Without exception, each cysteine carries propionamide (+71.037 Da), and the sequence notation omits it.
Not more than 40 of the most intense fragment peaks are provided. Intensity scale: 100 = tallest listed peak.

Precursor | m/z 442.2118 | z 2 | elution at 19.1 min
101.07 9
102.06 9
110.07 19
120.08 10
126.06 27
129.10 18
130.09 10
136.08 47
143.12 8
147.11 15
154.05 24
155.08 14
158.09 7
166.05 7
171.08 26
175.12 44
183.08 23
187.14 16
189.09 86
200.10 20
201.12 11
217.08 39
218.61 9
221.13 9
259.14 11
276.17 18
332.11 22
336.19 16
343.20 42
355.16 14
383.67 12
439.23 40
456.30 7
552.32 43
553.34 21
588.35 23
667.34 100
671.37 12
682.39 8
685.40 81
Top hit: SEDLYTR (confident)
Modified residues: none
Theoretical neutral mass: 882.4083 Da
Share of listed intensity explained: 48%
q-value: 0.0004
Neutral mass: 882.409 Da
Residues the ladder does not order: S1-E2
Assignments:
* 102.06 = imm(E)
* 136.08 = imm(Y)
* 158.09 = y1-NH3
* 175.12 = y1
* 189.09 = a2
* 217.08 = b2
* 259.14 = y2-NH3
* 276.17 = y2
* 332.11 = b3
* 439.23 = y3
* 552.32 = y4
* 667.34 = y5

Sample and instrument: Proteins were subjected to digestion with trypsin. MS/MS acquired on Q Exactive.